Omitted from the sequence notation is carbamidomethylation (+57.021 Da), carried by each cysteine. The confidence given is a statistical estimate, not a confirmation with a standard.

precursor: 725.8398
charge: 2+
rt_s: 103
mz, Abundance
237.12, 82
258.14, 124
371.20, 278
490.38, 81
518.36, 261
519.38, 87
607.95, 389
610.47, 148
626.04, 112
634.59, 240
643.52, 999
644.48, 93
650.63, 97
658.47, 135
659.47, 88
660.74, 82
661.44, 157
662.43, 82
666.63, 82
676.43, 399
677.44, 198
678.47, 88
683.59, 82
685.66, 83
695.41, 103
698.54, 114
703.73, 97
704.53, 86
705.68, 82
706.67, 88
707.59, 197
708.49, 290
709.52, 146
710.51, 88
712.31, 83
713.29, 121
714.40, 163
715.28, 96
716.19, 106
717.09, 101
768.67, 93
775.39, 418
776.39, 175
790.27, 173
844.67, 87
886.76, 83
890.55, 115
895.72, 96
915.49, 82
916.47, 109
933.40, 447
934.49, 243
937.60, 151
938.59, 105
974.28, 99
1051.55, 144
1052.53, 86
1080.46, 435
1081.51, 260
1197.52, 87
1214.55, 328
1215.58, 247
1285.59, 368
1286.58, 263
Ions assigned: 237.12 -> y2 +AF, 661.44 -> y5 +FNY, 775.39 -> y6 +N, 933.40 -> y8 +GT, 1080.46 -> y9 +F, 258.14 -> b2 +AW, 371.20 -> b3 +L, 518.36 -> b4 +F, 676.43 -> b6 +GT, 790.27 -> b7 +N, 937.60 -> b8 +F, 1051.55 -> b9 +N, 1214.55 -> b10 +Y, 1285.59 -> b11 +A, 658.47 -> b6-18, 1197.52 -> b10-17, 490.38 -> a4, 519.38 -> b4 isotope, 662.43 -> y5 isotope, 677.44 -> b6 isotope, 776.39 -> y6 isotope, 934.49 -> y8 isotope, 938.59 -> b8 isotope, 1052.53 -> b9 isotope, 1081.51 -> y9 isotope, 1215.58 -> b10 isotope, 1286.58 -> b11 isotope
Proposed peptides:
- AWLFGTNFNYAF	99%
Chemical formula: C73H91N15O17
Calculated mass: 1449.6717 Da
Matched intensity: 52%
Bonds covered: 9 of 11
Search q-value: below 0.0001
Order taken from the database: A1-W2, G5-T6

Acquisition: Enzyme: trypsin. Mass spectrometer used: LTQ Orbitrap Velos. Fragment tolerance: 0.5 m/z.